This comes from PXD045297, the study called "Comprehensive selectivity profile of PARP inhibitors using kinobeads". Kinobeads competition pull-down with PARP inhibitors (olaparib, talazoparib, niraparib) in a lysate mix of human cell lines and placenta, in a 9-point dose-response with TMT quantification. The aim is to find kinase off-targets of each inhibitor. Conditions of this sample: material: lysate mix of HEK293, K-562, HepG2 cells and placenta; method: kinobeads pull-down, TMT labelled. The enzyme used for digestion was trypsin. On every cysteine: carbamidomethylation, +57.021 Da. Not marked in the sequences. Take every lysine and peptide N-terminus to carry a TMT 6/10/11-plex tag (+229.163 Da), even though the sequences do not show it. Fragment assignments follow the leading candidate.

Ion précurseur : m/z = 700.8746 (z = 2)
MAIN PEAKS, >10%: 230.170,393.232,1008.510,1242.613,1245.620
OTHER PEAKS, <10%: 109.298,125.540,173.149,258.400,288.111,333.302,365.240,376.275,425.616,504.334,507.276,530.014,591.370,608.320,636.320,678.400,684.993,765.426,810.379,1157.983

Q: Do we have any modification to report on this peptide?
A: No modification to report.

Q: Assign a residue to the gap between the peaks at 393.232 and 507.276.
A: A gap of 114.044 fits asparagine (N), residue mass 114.043.

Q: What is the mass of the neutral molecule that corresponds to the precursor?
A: Mass (neutral) 1399.735 Da, computed as (m/z − 1.00728) × 2.

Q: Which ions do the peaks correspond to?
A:
- 376.275: y1+ +K
- 504.334: y2+ +Q
- 591.370: y3+ +S
- 678.400: y4+ +S
- 765.426: y5+ +S
- 1008.510: y7+ +NE
- 393.232: b1+ +Y
- 507.276: b2+ +N
- 636.320: b3+ +E
- 810.379: b5+ +SS
- 365.240: a1+
- 608.320: a3+
- 230.170: tag ion

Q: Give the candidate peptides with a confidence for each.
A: YNESSSQK (prob. 0.99)

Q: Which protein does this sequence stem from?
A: Tubulin beta-6 chain (TUBB6, Q9BUF5), residues 51 to 58.

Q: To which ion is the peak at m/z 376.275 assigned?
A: That peak, m/z 376.275, is y1+: the last residue (K), charge 1+.

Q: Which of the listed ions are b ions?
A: b1, b2, b3 and b5.